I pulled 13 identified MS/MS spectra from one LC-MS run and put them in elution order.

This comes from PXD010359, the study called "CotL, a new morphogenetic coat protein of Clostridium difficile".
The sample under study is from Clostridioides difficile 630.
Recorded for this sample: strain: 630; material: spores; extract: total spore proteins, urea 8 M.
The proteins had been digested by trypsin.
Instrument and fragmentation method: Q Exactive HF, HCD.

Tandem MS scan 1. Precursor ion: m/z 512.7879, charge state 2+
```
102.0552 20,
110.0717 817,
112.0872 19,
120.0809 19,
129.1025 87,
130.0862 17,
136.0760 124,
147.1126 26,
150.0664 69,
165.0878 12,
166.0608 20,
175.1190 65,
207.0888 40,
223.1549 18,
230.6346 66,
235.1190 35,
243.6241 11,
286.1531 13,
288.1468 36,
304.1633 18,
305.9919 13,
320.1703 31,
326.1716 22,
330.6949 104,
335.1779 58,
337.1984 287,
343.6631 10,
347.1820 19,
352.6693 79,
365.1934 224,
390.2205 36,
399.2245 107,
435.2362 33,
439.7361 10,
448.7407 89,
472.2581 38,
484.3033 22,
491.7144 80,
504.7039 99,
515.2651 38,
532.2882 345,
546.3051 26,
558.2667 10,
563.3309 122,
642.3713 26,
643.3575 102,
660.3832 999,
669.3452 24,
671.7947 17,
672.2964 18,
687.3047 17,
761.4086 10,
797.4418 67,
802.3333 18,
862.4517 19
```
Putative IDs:
#1 GGIHPPYRK: confident
Peak annotations: y1 = 147.1126 | y4 = 563.3309 | y5 = 660.3832 | y5++ = 330.6949 | y6 = 797.4418 | y6++ = 399.2245 | b4 = 365.1934 | b8++ = 439.7361 | y1-H2O = 129.1025 | y1-NH3 = 130.0862 | y4-NH3 = 546.3051 | y5-NH3 = 643.3575 | b4-H2O = 347.1820 | a4 = 337.1984 | internal-HP = 235.1190 | internal-YR = 320.1703 | Imm-H = 110.0717 | Imm-R-NH3 = 112.0872 | Imm-Y = 136.0760

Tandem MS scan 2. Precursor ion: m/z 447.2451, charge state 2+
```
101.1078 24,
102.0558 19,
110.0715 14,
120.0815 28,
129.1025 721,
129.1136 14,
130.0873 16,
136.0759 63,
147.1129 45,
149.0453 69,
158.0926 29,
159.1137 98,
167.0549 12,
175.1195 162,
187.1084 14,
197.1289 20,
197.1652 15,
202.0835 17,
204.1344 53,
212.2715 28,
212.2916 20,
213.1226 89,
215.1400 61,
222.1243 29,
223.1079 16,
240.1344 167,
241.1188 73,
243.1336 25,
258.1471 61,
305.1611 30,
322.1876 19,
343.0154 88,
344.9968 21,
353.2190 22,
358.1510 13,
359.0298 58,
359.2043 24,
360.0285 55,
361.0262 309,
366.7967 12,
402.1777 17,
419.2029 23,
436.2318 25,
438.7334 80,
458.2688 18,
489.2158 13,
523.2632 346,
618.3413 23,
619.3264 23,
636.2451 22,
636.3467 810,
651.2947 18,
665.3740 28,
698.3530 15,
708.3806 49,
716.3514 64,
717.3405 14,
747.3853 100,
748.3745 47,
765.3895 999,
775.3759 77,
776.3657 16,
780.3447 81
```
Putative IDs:
#1 KEISNFR: confident
Peak annotations: y1 = 175.1195 | y2 = 322.1876 | y3 = 436.2318 | y4 = 523.2632 | y5 = 636.3467 | y6 = 765.3895 | b2 = 258.1471 | y1-NH3 = 158.0926 | y2-NH3 = 305.1611 | y3-NH3 = 419.2029 | y5-H2O = 618.3413 | y5-NH3 = 619.3264 | y6-H2O = 747.3853 | b2-H2O = 240.1344 | b2-NH3 = 241.1188 | b3-H2O = 353.2190 | a1 = 101.1078 | prec-NH3++ = 438.7334 | internal-SN = 202.0835 | internal-EI-CO = 215.1400 | internal-EI = 243.1336 | Imm-E = 102.0558 | Imm-F = 120.0815 | Imm-R = 129.1136

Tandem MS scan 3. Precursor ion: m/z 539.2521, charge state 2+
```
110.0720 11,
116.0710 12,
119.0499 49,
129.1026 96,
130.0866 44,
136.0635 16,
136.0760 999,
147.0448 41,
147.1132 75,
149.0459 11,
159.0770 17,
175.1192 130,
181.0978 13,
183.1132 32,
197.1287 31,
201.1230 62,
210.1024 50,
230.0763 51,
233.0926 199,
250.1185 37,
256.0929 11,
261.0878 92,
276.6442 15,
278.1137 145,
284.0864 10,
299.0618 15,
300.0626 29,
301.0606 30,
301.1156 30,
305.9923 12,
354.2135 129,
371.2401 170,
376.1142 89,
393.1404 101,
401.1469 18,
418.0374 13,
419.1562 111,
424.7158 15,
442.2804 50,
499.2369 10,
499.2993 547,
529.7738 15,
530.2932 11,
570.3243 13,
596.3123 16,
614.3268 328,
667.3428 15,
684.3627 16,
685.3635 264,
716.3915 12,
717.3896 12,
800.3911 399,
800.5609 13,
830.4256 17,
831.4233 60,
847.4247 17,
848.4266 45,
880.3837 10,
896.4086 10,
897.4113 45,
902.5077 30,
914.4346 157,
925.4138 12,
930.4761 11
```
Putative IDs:
#1 YNDADGAPVR: confident
Peak annotations: y1 = 175.1192 | y3 = 371.2401 | y4 = 442.2804 | y5 = 499.2993 | y6 = 614.3268 | y7 = 685.3635 | y8 = 800.3911 | y9 = 914.4346 | b2 = 278.1137 | b3 = 393.1404 | y3-NH3 = 354.2135 | y6-H2O = 596.3123 | y9-NH3 = 897.4113 | b2-NH3 = 261.0878 | b3-NH3 = 376.1142 | a2 = 250.1185 | internal-PV = 197.1287 | internal-ND = 230.0763 | internal-NDA = 301.1156 | Imm-Y = 136.0760

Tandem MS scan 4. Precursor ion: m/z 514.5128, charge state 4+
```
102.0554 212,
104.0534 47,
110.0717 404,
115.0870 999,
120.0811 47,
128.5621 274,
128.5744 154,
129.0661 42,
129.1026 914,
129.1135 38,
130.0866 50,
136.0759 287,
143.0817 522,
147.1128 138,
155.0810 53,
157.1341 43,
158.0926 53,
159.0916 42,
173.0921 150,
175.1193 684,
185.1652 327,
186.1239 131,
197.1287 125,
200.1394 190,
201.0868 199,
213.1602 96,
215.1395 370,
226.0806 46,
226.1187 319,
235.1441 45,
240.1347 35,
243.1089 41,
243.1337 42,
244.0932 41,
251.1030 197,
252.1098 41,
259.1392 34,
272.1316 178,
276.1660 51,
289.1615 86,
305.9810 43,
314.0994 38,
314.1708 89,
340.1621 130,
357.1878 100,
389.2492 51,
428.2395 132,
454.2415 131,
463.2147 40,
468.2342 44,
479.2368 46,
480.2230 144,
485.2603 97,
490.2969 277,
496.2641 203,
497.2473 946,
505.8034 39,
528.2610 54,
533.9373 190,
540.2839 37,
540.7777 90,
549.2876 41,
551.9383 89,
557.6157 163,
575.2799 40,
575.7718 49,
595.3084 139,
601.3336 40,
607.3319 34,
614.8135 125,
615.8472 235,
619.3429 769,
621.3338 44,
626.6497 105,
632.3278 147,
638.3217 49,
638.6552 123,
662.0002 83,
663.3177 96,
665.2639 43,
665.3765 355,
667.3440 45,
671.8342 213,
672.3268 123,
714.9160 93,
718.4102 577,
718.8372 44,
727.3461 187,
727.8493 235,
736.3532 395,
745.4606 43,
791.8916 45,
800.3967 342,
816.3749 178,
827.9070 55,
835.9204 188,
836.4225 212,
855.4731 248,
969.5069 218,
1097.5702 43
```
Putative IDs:
#1 AAELAKENMQNHVETLTR: confident
Peak annotations: y1 = 175.1193 | y2 = 276.1660 | y3 = 389.2492 | y4 = 490.2969 | y5 = 619.3429 | y6 = 718.4102 | y7 = 855.4731 | y7++ = 428.2395 | y8 = 969.5069 | y8++ = 485.2603 | y9 = 1097.5702 | y9++ = 549.2876 | y10++ = 614.8135 | y11++ = 671.8342 | y12++ = 736.3532 | y13++ = 800.3967 | y13+++ = 533.9373 | y14++ = 835.9204 | y14+++ = 557.6157 | y15+++ = 595.3084 | y16+++ = 638.3217 | y17+++ = 662.0002 | b2 = 143.0817 | y1-NH3 = 158.0926 | y2-NH3 = 259.1392 | y3-H2O++ = 186.1239 | y5-H2O = 601.3336 | y9-H2O++ = 540.2839 | y9-NH3++ = 540.7777 | y11-NH3++ = 663.3177 | y12-H2O++ = 727.3461 | y12-NH3++ = 727.8493 | y13-NH3++ = 791.8916 | a2 = 115.0870 | internal-AE-CO = 173.0921 | internal-TL-H2O = 197.1287 | internal-AK = 200.1394 | internal-AE = 201.0868 | internal-TL = 215.1395 | internal-EN-H2O = 226.0806 | internal-QN = 243.1089 | internal-EL = 243.1337 | internal-EN = 244.0932 | internal-NH = 252.1098 | internal-AEL = 314.1708 | internal-QNHV = 479.2368 | internal-NHVE = 480.2230 | Imm-E = 102.0554 | Imm-M = 104.0534 | Imm-H = 110.0717 | Imm-R = 129.1135 | y14++ isotope = 836.4225

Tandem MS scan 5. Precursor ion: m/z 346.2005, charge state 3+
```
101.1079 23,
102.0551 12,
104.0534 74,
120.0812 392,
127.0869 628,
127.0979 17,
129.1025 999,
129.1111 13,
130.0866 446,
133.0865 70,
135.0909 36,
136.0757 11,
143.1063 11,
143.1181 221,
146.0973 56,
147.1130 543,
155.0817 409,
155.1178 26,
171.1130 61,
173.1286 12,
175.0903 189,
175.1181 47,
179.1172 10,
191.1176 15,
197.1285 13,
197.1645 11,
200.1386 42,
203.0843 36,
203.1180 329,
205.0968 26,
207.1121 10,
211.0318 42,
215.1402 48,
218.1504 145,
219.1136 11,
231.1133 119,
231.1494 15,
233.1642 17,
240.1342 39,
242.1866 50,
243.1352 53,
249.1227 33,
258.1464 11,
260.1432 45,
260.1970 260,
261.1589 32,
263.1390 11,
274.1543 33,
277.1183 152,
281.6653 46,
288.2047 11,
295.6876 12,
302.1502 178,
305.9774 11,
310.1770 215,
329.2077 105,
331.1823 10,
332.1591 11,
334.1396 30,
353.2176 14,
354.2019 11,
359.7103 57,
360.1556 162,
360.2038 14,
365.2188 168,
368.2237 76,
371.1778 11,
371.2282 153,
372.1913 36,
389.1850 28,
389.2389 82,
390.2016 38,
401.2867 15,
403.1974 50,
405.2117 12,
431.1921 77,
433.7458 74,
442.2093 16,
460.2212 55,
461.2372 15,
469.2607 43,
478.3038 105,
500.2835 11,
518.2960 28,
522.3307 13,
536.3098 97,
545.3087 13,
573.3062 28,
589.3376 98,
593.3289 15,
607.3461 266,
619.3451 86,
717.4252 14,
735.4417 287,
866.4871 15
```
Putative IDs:
#1 VAMKEIFAK: confident
Peak annotations: y1 = 147.1130 | y2 = 218.1504 | y3 = 365.2188 | y4 = 478.3038 | y5 = 607.3461 | y6 = 735.4417 | y6++ = 368.2237 | y7 = 866.4871 | y7++ = 433.7458 | y8++ = 469.2607 | b2 = 171.1130 | b3 = 302.1502 | y1-H2O = 129.1025 | y1-NH3 = 130.0866 | y2-H2O = 200.1386 | y5-H2O = 589.3376 | y6-H2O = 717.4252 | y6-NH3++ = 359.7103 | b4-NH3++ = 207.1121 | a2 = 143.1181 | internal-AMK = 331.1823 | internal-KEI-H2O = 353.2176 | internal-MKE-H2O = 371.1778 | internal-KEI = 371.2282 | internal-EIF-H2O = 372.1913 | internal-MKE = 389.1850 | internal-EIF = 390.2016 | internal-AMKE = 460.2212 | internal-EIFA = 461.2372 | internal-KEIF = 518.2960 | Imm-K = 101.1079 | Imm-E = 102.0551 | Imm-M = 104.0534 | Imm-F = 120.0812

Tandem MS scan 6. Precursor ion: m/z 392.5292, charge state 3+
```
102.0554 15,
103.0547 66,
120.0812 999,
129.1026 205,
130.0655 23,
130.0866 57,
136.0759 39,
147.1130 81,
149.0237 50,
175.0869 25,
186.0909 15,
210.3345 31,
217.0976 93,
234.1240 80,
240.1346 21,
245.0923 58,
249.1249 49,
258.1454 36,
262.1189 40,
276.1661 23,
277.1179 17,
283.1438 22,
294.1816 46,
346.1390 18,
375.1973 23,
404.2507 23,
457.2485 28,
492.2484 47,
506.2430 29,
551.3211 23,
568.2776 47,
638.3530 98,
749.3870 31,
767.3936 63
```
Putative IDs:
#1 FNFESFKEK: confident
Peak annotations: y1 = 147.1130 | y3 = 404.2507 | y4 = 551.3211 | y4++ = 276.1661 | y5 = 638.3530 | y6 = 767.3936 | b2 = 262.1189 | y1-H2O = 129.1026 | y1-NH3 = 130.0866 | y2-H2O = 258.1454 | y6-H2O = 749.3870 | y6-H2O++ = 375.1973 | y8-NH3++ = 506.2430 | b2-NH3 = 245.0923 | a2 = 234.1240 | internal-FE-CO = 249.1249 | internal-FE = 277.1179 | internal-ESFK = 492.2484 | Imm-E = 102.0554 | Imm-F = 120.0812

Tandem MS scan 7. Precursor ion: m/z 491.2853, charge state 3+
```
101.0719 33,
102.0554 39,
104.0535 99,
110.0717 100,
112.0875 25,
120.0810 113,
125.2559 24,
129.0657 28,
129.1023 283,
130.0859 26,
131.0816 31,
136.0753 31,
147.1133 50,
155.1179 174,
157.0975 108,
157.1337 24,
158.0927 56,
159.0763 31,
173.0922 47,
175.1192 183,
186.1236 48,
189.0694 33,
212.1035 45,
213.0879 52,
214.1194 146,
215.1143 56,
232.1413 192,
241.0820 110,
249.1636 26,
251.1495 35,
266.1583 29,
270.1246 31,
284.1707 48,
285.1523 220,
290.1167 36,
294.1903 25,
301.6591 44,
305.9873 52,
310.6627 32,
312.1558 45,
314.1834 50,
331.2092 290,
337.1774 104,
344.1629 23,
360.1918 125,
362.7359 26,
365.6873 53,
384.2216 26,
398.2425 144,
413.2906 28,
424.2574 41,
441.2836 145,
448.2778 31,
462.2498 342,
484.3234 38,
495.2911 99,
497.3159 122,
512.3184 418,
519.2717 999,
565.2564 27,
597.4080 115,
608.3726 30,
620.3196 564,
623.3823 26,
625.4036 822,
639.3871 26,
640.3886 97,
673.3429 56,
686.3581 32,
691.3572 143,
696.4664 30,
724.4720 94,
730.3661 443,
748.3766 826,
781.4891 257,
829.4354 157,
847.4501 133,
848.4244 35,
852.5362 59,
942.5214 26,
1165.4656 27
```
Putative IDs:
#1 KVNVAIVGATGMVGR: confident
Peak annotations: y1 = 175.1192 | y2 = 232.1413 | y3 = 331.2092 | y4 = 462.2498 | y5 = 519.2717 | y6 = 620.3196 | y6++ = 310.6627 | y7 = 691.3572 | y8 = 748.3766 | y9 = 847.4501 | b4 = 441.2836 | b5 = 512.3184 | b6 = 625.4036 | b7 = 724.4720 | b7++ = 362.7359 | b8 = 781.4891 | b9 = 852.5362 | y1-NH3 = 158.0927 | y2-NH3 = 215.1143 | y3-NH3 = 314.1834 | y6-H2O++ = 301.6591 | y7-H2O = 673.3429 | y7-H2O++ = 337.1774 | y8-H2O = 730.3661 | y8-H2O++ = 365.6873 | y9-H2O = 829.4354 | y10-H2O = 942.5214 | b4-NH3 = 424.2574 | b5-NH3 = 495.2911 | b6-NH3 = 608.3726 | a4 = 413.2906 | a5 = 484.3234 | a6 = 597.4080 | internal-GA-CO = 101.0719 | internal-GA = 129.0657 | internal-VG-CO = 129.1023 | internal-TG-CO = 131.0816 | internal-VG = 157.0975 | internal-TG = 159.0763 | internal-AT = 173.0922 | internal-VN-CO = 186.1236 | internal-GM = 189.0694 | internal-VN = 214.1194 | internal-TGM = 290.1167 | internal-VNVA = 384.2216 | internal-NVAI = 398.2425 | Imm-M = 104.0535 | Imm-R-NH3 = 112.0875

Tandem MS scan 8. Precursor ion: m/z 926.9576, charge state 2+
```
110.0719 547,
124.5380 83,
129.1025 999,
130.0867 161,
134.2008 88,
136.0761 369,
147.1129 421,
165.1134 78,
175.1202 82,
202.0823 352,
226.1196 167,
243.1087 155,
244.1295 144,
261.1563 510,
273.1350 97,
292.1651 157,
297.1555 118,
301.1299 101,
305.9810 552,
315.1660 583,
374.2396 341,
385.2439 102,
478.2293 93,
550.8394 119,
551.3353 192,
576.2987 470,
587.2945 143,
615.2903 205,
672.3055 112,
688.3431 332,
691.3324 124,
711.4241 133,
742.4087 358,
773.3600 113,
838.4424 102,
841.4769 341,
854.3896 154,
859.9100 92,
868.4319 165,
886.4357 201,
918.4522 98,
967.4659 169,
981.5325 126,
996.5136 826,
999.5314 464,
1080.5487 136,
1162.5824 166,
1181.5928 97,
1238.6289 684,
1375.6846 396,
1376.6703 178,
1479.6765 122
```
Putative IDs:
#1 NSLYHGTLLYDSDLNK: confident
Peak annotations: y1 = 147.1129 | y2 = 261.1563 | y3 = 374.2396 | y5 = 576.2987 | y6 = 691.3324 | y7 = 854.3896 | y8 = 967.4659 | y9 = 1080.5487 | y10 = 1181.5928 | y11 = 1238.6289 | y12 = 1375.6846 | y12++ = 688.3431 | b2 = 202.0823 | b3 = 315.1660 | b4 = 478.2293 | b5 = 615.2903 | b6 = 672.3055 | b7 = 773.3600 | b8 = 886.4357 | b9 = 999.5314 | b10 = 1162.5824 | b13 = 1479.6765 | y1-H2O = 129.1025 | y1-NH3 = 130.0867 | y2-NH3 = 244.1295 | b3-H2O = 297.1555 | b8-H2O = 868.4319 | b9-H2O = 981.5325 | a5 = 587.2945 | prec-NH3++ = 918.4522 | internal-YH-CO = 273.1350 | internal-YH = 301.1299 | internal-GTLL = 385.2439 | Imm-H = 110.0719 | Imm-Y = 136.0761

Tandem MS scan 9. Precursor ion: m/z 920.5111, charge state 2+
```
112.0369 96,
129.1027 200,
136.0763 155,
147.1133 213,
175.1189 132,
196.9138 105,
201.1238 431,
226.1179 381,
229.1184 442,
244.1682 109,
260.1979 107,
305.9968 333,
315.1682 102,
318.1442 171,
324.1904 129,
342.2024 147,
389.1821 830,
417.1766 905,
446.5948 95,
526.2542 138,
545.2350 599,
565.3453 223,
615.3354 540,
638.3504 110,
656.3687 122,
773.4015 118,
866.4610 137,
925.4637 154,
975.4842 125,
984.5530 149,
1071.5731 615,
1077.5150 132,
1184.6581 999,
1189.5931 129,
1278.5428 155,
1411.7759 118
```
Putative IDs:
#1 EVLSNIISTQIETHKK: fairly confident
Peak annotations: y1 = 147.1133 | y8 = 984.5530 | y9 = 1071.5731 | y10 = 1184.6581 | y12 = 1411.7759 | b2 = 229.1184 | b3 = 342.2024 | b6 = 656.3687 | y1-H2O = 129.1027 | y7-NH3 = 866.4610 | b3-H2O = 324.1904 | b5-NH3 = 526.2542 | b6-H2O = 638.3504 | a2 = 201.1238 | internal-LSN = 315.1682

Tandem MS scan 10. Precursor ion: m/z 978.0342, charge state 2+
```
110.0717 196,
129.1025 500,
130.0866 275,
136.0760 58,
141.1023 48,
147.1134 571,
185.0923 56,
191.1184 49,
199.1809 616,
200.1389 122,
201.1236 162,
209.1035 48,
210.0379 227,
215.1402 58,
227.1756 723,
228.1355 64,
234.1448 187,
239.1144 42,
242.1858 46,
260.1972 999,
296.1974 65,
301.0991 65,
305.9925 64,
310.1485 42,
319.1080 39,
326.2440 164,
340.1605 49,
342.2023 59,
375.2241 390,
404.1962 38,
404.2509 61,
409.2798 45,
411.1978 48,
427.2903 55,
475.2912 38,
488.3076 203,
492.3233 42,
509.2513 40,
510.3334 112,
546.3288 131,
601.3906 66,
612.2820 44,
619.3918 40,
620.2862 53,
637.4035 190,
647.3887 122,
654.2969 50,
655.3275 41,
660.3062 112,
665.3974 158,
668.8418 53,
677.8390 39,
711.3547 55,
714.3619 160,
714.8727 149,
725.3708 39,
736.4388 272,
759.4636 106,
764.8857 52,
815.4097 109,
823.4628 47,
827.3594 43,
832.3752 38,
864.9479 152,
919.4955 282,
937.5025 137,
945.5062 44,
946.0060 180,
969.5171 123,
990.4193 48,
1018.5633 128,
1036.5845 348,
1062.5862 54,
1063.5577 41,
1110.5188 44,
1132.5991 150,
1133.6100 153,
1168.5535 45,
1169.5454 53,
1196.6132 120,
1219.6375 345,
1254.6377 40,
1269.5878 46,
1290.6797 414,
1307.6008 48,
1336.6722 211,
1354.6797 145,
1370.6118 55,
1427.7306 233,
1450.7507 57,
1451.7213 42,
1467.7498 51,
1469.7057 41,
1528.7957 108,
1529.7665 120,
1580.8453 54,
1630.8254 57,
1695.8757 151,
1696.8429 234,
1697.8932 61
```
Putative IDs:
#1 LIVTTHASNVC[Carbamidomethyl]GTLIDIK: confident
Peak annotations: y1 = 147.1134 | y2 = 260.1972 | y3 = 375.2241 | y4 = 488.3076 | y5 = 601.3906 | y7 = 759.4636 | y8 = 919.4955 | y9 = 1018.5633 | y10 = 1132.5991 | y11 = 1219.6375 | y12 = 1290.6797 | y13 = 1427.7306 | y13++ = 714.3619 | y14 = 1528.7957 | y14++ = 764.8857 | y15++ = 815.4097 | y16++ = 864.9479 | b2 = 227.1756 | b3 = 326.2440 | b4 = 427.2903 | b6 = 665.3974 | b7 = 736.4388 | b8 = 823.4628 | b9 = 937.5025 | b10 = 1036.5845 | b11 = 1196.6132 | b13 = 1354.6797 | b13++ = 677.8390 | b14 = 1467.7498 | b15 = 1580.8453 | b16 = 1695.8757 | y1-H2O = 129.1025 | y1-NH3 = 130.0866 | y2-H2O = 242.1858 | b4-H2O = 409.2798 | b5-H2O = 510.3334 | b6-H2O = 647.3887 | b13-H2O = 1336.6722 | b13-H2O++ = 668.8418 | b14-NH3 = 1450.7507 | b14-H2O++ = 725.3708 | a2 = 199.1809 | a6 = 637.4035 | prec-NH3++ = 969.5171 | internal-VT = 201.1236 | internal-HA = 209.1035 | internal-TL = 215.1402 | internal-TH = 239.1144 | internal-C[Carbamidomethyl]GT-H2O = 301.0991 | internal-THA = 310.1485 | internal-C[Carbamidomethyl]GT = 319.1080 | internal-TTH = 340.1605 | internal-LID = 342.2023 | internal-TTHA = 411.1978 | Imm-H = 110.0717 | y10 isotope = 1133.6100

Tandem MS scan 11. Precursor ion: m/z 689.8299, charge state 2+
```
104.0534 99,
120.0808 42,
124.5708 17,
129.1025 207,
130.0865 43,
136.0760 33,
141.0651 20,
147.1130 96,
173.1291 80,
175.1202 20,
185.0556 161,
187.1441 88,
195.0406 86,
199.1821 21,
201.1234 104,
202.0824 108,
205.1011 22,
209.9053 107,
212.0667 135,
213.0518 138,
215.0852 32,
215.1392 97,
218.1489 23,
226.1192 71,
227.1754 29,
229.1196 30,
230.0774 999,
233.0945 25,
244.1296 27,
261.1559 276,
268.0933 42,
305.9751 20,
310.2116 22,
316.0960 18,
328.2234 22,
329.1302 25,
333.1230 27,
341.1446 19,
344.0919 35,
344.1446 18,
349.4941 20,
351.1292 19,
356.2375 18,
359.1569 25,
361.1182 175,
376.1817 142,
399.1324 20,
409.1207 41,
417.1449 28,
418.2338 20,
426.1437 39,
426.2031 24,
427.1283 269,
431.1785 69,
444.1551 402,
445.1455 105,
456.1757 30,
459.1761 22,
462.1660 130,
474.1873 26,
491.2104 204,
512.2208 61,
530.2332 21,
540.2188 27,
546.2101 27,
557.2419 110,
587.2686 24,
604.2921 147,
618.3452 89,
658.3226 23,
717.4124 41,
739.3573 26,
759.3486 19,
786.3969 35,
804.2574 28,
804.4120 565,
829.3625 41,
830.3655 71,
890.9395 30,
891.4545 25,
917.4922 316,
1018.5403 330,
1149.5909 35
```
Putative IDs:
#1 DNMTILSLDDNK: confident
Peak annotations: y1 = 147.1130 | y2 = 261.1559 | y3 = 376.1817 | y4 = 491.2104 | y5 = 604.2921 | y7 = 804.4120 | y8 = 917.4922 | y9 = 1018.5403 | y10 = 1149.5909 | b2 = 230.0774 | b3 = 361.1182 | b4 = 462.1660 | y1-H2O = 129.1025 | y1-NH3 = 130.0865 | y2-NH3 = 244.1296 | y3-NH3 = 359.1569 | y4-NH3 = 474.1873 | y5-NH3 = 587.2686 | y7-H2O = 786.3969 | b2-H2O = 212.0667 | b2-NH3 = 213.0518 | b3-NH3 = 344.0919 | b4-H2O = 444.1551 | b5-H2O = 557.2419 | a2 = 202.0824 | a3 = 333.1230 | internal-LS-CO = 173.1291 | internal-TI-CO = 187.1441 | internal-IL-CO = 199.1821 | internal-LS = 201.1234 | internal-MT-CO = 205.1011 | internal-MT-H2O = 215.0852 | internal-TI = 215.1392 | internal-IL = 227.1754 | internal-LD = 229.1196 | internal-MT = 233.0945 | internal-TIL-H2O = 310.2116 | internal-TIL = 328.2234 | internal-LDD = 344.1446 | internal-SLDD = 431.1785 | Imm-M = 104.0534

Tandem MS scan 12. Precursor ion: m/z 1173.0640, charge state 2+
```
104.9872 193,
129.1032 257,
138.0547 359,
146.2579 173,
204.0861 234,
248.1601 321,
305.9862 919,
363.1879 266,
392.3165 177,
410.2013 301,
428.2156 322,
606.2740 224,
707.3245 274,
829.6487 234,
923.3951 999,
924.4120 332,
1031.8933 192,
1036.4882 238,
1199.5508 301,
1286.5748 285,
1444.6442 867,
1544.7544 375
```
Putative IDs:
#1 LSSGTIGWVSASYISETNEDTK: fairly confident
Peak annotations: y2 = 248.1601 | y3 = 363.1879 | y5 = 606.2740 | y6 = 707.3245 | y8 = 923.3951 | y9 = 1036.4882 | y10 = 1199.5508 | y11 = 1286.5748 | y13 = 1444.6442 | y1-H2O = 129.1032 | b5-H2O = 428.2156

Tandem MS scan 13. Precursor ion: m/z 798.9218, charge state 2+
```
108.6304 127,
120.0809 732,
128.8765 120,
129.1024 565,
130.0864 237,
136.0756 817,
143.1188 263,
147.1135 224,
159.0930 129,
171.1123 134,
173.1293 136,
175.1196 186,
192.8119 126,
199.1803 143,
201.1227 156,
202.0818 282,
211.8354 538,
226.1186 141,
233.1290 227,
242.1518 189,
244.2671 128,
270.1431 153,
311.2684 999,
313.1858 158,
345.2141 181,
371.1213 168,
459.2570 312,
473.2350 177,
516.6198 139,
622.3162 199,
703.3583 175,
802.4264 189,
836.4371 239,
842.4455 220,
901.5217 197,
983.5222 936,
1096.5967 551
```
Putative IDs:
#1 SNEGLIFTLYNPTK: fairly confident
Peak annotations: y1 = 147.1135 | y3 = 345.2141 | y4 = 459.2570 | y5 = 622.3162 | y7 = 836.4371 | y8 = 983.5222 | y9 = 1096.5967 | b2 = 202.0818 | y1-H2O = 129.1024 | y1-NH3 = 130.0864 | b4-NH3 = 371.1213 | internal-GL-CO = 143.1188 | internal-GL = 171.1123 | Imm-F = 120.0809 | Imm-Y = 136.0756